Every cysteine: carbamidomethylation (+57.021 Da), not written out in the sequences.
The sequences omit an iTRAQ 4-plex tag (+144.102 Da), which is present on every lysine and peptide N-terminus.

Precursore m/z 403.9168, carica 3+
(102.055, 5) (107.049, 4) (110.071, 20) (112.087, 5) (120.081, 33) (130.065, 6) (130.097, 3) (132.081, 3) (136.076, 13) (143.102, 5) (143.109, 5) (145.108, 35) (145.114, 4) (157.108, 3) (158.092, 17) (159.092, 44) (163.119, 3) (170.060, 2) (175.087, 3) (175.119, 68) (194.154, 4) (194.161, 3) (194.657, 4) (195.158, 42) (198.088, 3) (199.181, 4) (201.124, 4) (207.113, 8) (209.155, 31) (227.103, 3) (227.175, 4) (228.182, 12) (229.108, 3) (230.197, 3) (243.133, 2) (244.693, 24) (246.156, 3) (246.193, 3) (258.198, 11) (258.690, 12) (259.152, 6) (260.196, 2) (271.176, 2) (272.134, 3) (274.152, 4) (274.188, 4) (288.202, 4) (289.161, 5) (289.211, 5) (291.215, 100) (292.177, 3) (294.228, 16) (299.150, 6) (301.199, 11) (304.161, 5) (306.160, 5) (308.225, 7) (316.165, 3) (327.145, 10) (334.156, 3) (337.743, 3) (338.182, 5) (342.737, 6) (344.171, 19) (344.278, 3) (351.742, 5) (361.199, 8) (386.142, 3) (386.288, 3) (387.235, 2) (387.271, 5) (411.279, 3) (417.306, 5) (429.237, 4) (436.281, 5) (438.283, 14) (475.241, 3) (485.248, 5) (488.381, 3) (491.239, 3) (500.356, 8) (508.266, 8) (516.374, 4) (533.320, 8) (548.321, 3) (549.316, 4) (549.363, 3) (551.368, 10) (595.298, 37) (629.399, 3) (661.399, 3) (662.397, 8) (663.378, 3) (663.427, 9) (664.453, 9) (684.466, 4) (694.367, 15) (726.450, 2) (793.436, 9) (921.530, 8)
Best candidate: KVVSFWR (confidence 99%)
Mods: only the fixed ones
Calculated mass: 1208.7273 Da
Share of listed intensity explained: 41%
Cleavages seen: 6 of 6
Order taken from the database: none
Fragment matches: 112.087 imm. R-NH3 | 120.081 imm. F | 145.108 intact tag | 157.108 y1-H2O | 158.092 y1-NH3 | 159.092 imm. W | 175.119 y1 | 209.155 b1++ | 258.690 b2++ | 308.225 b3++ | 342.737 b4-H2O++ | 344.171 y2-NH3 | 351.742 b4++ | 361.199 y2 | 417.306 b1 | 488.381 a2 | 491.239 y3-NH3 | 508.266 y3 | 516.374 b2 | 595.298 y4 | 684.466 b4-H2O | 694.367 y5 | 793.436 y6

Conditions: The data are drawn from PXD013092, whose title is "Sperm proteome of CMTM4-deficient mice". Material from Mus musculus was analysed. The sample: material: sperm; itraq mix: Cmtm4 knockout and wild type. The proteins had been digested by trypsin. Acquisition instrument: Q Exactive.